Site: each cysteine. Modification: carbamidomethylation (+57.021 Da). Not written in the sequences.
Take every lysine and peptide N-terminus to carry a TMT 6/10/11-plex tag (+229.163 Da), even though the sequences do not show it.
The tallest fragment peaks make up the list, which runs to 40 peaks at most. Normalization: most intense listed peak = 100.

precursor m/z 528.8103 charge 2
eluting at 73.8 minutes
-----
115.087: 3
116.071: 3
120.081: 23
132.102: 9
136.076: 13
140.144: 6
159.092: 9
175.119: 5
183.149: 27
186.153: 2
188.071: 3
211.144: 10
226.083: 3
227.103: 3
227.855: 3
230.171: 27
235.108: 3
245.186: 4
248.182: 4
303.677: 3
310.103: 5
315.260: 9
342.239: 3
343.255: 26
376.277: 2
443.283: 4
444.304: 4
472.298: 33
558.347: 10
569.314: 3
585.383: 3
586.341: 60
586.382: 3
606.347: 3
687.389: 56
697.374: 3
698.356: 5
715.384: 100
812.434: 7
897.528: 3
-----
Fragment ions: 132.102 -> y1, 245.186 -> y2, 342.239 -> y3, 343.255 -> b1, 472.298 -> b2, 586.341 -> b3, 715.384 -> b4, 812.434 -> b5, 569.314 -> b3-NH3, 697.374 -> b4-H2O, 698.356 -> b4-NH3, 315.260 -> a1, 444.304 -> a2, 558.347 -> a3, 687.389 -> a4, 183.149 -> internal PL-CO, 211.144 -> internal PL, 227.103 -> internal EP, 230.171 -> whole tag
Proposed peptide: IENEPLL - 99%
Chemical formula: C45[13C]4H82N9[15N]O15 | Calculated mass: 1055.6066 Da | Error: -0.5 ppm | Share of listed intensity explained: 79% | Cleavages seen: 6 of 6 | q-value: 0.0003 | Species: Drosophila melanogaster | Observed mass: 1055.606 Da | Order not shown by the fragments: none

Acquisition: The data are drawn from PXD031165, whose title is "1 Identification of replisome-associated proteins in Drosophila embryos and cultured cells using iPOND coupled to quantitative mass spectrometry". Sample species: Drosophila melanogaster. Experimental condition: extract: iPOND streptavidin pull-down of EdU-labelled nascent chromatin; multiplexed conditions: EdU pulse and thymidine chase replicates. Cleaved with trypsin. Fragmentation = HCD.